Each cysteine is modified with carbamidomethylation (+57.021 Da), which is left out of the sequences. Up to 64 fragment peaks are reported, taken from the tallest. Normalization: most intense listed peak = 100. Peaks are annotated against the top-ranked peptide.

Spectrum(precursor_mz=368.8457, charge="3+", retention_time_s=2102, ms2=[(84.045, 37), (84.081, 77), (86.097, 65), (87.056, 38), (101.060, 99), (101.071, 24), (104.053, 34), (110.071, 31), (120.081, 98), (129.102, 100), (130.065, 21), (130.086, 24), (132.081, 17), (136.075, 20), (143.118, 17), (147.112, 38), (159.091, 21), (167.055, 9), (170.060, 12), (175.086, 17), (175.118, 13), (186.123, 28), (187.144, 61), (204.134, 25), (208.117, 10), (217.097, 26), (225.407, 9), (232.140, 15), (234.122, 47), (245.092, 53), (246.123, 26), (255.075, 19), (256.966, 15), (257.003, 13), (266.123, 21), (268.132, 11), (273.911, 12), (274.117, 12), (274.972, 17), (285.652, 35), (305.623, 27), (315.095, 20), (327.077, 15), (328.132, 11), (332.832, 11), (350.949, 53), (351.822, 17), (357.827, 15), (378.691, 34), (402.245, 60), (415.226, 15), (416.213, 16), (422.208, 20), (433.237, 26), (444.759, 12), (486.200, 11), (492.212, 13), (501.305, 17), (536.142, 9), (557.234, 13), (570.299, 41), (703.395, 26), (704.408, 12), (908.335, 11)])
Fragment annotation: 84.045 [Imm-Q-NH3] | 84.081 [Imm-K-NH3] | 87.056 [a1+] | 101.071 [Imm-Q] | 110.071 [Imm-H] | 120.081 [Imm-F] | 129.102 [y1-H2O+] | 130.086 [y1-NH3+] | 147.112 [y1+] | 159.091 [Imm-W] | 186.123 [y2-H2O+] | 204.134 [y2+] | 208.117 [y4-H2O++] | 234.122 [a2+] | 245.092 [b2-NH3+] | 285.652 [y5++] | 328.132 [b5-NH3++] | 378.691 [y6++] | 415.226 [y4-H2O+] | 416.213 [y4-NH3+] | 422.208 [y7++] | 433.237 [y4+] | 570.299 [y5+]
Sequence: NFSWHQTGK
Probability correct: 99%
Mods: none; Chemical formula: C50H69N15O14; Calculated monoisotopic mass: 1103.5148 Da; Matched intensity: 48%; Bonds covered: 6 of 8; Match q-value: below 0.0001; Protein: acetate--CoA ligase (BATR1942_12650, A0ABM5M020); Organism: Bacillus atrophaeus; Stretches of unproven order: N1-F2, Q6-T7

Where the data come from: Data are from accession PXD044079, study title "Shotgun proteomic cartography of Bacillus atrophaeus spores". The sample was taken from Bacillus atrophaeus ATCC 9372. Conditions of this sample: strain: ATCC 9372; material: spores; extract: SDS-PAGE single band, trypsin digest. Protease for the digest: trypsin. Instrument for these spectra: Q Exactive HF.